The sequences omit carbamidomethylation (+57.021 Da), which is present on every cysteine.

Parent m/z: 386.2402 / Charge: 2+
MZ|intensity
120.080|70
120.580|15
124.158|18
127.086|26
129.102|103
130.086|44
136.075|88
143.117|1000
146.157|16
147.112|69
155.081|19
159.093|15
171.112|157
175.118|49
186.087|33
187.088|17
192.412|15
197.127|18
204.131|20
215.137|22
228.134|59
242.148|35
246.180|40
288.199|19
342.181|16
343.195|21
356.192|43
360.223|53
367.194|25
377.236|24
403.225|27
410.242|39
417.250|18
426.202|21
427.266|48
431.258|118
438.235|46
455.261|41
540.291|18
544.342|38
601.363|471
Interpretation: GIGLANVK
Posterior probability: 99%
Formula: C34H62N10O10; Theoretical neutral mass: 770.4650 Da; Intensity explained: 76%; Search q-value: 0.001; From protein: G patch domain-containing protein 1 homolog (gpch-1, Q21827); Taxon: Caenorhabditis elegans; Residues the ladder does not order: G1-I2
Identified fragments:
y1	147.112
y2	246.180
y3	360.223
y4	431.258
y5	544.342
y6	601.363
b2	171.112
b3	228.134
y1-H2O	129.102
y1-NH3	130.086
y3-NH3	343.195
a2	143.117
parent-H2O++	377.236
internal AN	186.087
internal GLA	242.148
internal GLAN	356.192

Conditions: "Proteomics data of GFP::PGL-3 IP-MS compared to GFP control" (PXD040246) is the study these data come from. Material from Caenorhabditis elegans was analysed. The sample: material: embryos; treatment: heat stress (26 °C); extract: GFP-Trap immunoprecipitation. Digestion was done with trypsin. The instrument was Orbitrap Exploris 480, and the fragmentation method was HCD.